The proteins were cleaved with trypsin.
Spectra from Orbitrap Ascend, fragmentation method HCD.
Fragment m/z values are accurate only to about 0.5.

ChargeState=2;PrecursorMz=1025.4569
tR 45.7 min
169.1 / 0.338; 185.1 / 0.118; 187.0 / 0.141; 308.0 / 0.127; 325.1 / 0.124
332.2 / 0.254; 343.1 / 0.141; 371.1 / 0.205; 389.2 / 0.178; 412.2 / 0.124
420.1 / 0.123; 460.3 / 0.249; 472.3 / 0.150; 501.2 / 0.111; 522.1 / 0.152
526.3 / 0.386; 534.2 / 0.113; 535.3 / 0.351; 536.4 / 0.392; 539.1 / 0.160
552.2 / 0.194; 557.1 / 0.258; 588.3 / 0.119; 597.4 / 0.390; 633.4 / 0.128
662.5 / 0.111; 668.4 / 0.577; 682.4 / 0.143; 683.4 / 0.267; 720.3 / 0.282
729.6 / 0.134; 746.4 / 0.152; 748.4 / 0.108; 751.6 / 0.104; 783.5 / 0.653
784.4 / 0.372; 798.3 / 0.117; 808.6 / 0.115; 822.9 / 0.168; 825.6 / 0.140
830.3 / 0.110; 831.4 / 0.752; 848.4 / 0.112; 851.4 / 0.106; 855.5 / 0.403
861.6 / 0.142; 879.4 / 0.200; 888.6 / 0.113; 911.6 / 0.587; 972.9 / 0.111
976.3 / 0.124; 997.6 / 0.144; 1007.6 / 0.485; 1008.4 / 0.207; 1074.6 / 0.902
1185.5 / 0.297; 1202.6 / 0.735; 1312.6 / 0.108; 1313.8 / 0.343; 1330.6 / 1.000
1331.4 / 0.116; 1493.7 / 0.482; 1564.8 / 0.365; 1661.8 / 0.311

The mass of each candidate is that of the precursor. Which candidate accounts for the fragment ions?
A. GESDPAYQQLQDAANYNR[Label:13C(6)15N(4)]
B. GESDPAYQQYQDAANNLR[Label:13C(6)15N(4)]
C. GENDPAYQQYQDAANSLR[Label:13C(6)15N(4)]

Option B. b and y ion matches: 15 for A, 21 for B and 3 for C.

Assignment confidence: confident, 99%
Marked peaks: 1330.6 is y11; 1074.6 is y9; 831.4 is y14²⁺ or b8-NH3; 1202.6 is y10; 783.5 is y7; 911.6 is y8; 668.4 is y6; 1493.7 is y12; 597.4 is y5; 526.3 is y4; 784.4 is y7 isotope; 1564.8 is y13; 169.1 is b2-H2O; 1661.8 is y14; 1185.5 is y10-NH3; 720.3 is b7; 557.1 is b6; 371.1 is b4-H2O; 389.2 is b4; 539.1 is b6-H2O; 187.0 is b2; 412.2 is y3; 976.3 is b9; 185.1 is y1; 1331.4 is y11 isotope; 848.4 is b8; 830.3 is b8-H2O; 1312.6 is y11-H2O